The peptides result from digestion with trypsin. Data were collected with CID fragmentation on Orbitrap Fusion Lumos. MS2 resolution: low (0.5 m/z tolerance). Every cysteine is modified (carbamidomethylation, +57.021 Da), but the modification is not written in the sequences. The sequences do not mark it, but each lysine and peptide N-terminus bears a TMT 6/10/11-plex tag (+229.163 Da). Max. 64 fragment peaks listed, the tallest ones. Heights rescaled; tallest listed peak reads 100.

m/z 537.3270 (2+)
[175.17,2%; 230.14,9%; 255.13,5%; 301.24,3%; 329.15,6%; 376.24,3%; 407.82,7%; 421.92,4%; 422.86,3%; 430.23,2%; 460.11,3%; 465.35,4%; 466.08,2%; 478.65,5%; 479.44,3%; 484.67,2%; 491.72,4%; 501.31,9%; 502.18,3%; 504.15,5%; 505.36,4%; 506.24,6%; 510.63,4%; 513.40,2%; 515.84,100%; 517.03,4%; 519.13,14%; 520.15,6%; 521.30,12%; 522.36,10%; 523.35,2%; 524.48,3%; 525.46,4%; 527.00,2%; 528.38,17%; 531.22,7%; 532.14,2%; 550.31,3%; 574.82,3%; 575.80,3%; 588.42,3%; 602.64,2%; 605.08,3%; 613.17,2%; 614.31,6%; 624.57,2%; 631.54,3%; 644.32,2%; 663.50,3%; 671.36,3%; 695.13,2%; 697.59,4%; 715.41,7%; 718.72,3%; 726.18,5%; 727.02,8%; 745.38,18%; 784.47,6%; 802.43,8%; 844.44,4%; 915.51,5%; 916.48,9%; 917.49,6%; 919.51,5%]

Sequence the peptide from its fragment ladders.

Neutral mass 1072.639 Da (precursor m/z 537.3270, 2+).

With water plus a proton (19.018) as the starting point, the y ladder from the C-terminus reads:
y1 175.17: +156.15 = R
y ion 644.32: +469.15 = a gap, left open
y ion 745.38: +101.06 = T
Intact peptide (MH+) less the final y ion: 328.27 = V with the terminal +229.16

b series, N-terminal end first, starting from the mass of a proton (1.007):
b1 329.15: +328.14 = V with the terminal +229.16
b2 430.23: +101.08 = T
b3 501.31: +71.08 = A
b4 614.31: +113.00 = L/I
b5 715.41: +101.10 = T
b6 802.43: +87.02 = S
From the final b ion to the full peptide (MH+, water subtracted): 253.21 = maybe P + R; order not shown

The complement of y 175.17 lies 97.05 from b 802.43: P

Match = VTALTSPR, mass (calc.) = 1072.644 Da. Caveat: nothing in these steps tells L from I.

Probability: 99%
Fragment assignments: y(1) at 175.17 | y(2)-17 at 255.13 | a(1) at 301.24 | b(1) at 329.15 | b(2) at 430.23 | b(3) at 501.31 | b(3) isotope at 502.18 | parent-18^2 at 528.38 | b(4) at 614.31 | y(6) at 644.32 | b(5) at 715.41 | y(7) at 745.38 | b(6)-18 at 784.47 | b(6) at 802.43